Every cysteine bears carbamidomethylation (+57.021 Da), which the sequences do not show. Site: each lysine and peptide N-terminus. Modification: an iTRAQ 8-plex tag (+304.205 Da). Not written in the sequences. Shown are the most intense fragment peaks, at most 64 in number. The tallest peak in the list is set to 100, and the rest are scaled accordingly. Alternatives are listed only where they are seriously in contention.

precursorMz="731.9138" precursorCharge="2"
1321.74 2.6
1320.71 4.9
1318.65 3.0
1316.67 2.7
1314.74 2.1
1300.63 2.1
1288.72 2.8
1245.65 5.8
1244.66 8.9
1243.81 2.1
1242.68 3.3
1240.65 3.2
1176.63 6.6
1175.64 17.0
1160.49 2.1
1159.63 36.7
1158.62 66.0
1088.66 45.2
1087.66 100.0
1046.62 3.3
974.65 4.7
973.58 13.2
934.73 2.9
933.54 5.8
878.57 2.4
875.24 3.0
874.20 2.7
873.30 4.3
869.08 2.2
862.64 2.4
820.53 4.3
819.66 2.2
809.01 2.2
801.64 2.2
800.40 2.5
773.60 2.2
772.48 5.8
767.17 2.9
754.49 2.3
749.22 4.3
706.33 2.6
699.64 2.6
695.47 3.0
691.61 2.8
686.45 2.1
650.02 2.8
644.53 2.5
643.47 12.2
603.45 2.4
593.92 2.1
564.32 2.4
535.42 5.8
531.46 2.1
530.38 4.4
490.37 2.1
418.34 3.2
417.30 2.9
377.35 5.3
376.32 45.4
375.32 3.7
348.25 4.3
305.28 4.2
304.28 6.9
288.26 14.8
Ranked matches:
1. APW[Dioxidation]ELLELR, probability 90%
Chemical formula: C60[13C]7H107N16[15N]O19; Backbone bonds with an ion: 7 of 8; From protein: Tyrosine--tRNA ligase, cytoplasmic (Yars1, Q4KM49); Protein positions: 85-93; Observed mass: 1461.813 Da
Assignments: y2 = 288.26; a1 = 348.25; b1 = 376.32; b1 isotope = 377.35; y3 = 417.30; y4 = 530.38; y4 isotope = 531.46; y5 = 643.47; y5 isotope = 644.53; y6-H2O = 754.49; y6 = 772.48; y6 isotope = 773.60; b4 = 820.53; b5 = 933.54; b5 isotope = 934.73; y7-NH3 = 973.58; y7-NH3 isotope = 974.65; b6 = 1046.62; y8 = 1087.66; y8 isotope = 1088.66; b7 = 1175.64; b7 isotope = 1176.63; b8 = 1288.72

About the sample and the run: Sample origin: Rattus rattus. Conditions of this sample: material: INS-1E insulinoma cells; strain: INS-1E. The digest was prepared with trypsin. Setup: LTQ Orbitrap Velos, CID. MS2 resolution: low (0.5 m/z tolerance).